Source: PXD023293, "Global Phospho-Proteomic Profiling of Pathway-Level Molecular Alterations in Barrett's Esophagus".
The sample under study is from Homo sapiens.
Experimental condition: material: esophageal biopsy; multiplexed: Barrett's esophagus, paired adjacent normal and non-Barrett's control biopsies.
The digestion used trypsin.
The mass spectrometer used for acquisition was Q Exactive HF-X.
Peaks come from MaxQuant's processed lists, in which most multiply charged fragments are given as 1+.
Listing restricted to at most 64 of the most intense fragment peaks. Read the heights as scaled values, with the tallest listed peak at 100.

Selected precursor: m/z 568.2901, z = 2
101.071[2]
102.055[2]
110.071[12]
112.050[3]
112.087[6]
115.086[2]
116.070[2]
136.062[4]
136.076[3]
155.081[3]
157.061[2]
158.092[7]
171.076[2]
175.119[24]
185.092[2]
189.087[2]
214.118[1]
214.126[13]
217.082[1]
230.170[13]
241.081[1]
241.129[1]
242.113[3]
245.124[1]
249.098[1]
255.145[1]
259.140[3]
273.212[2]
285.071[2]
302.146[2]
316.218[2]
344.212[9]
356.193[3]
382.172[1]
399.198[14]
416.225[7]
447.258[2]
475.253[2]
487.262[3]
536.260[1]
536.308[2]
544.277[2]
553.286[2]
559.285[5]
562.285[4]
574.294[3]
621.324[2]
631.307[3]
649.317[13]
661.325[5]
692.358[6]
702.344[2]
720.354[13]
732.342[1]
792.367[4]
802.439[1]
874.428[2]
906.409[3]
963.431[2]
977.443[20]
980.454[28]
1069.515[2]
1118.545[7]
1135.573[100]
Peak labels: 1135.573 [prec] | 175.119 [y1] | 399.198 [y4-NH3] | 649.317 [b4] | 230.170 [intact tag] | 720.354 [b5] | 344.212 [b1] | 158.092 [y1-NH3] | 416.225 [y4] | 692.358 [a5] | 112.087 [immonium R-NH3] | 661.325 [y7] | 559.285 [prec-H2O^2] | 562.285 [b3] | 792.367 [y8] | 242.113 [internal-PGS] | 631.307 [b4-H2O] | 487.262 [y5] | 574.294 [y6] | 316.218 [a1] | 475.253 [b2] | 544.277 [b3-H2O] | 874.428 [b7] | 621.324 [a4] | 447.258 [a2] | 702.344 [b5-H2O] | 302.146 [y3-NH3] | 245.124 [y2-NH3]
Potential peptides: {"[+229.1629]-NMSSAPGSR": "high"}
Calculated mass: 1134.5654 Da
Mass error: +0.2 ppm
Matched intensity: 64%
Bonds covered: 7 of 8
Observed mass: 1134.566 Da
Specificity: one end was not made by the enzyme
Stretches of unproven order: P6-G7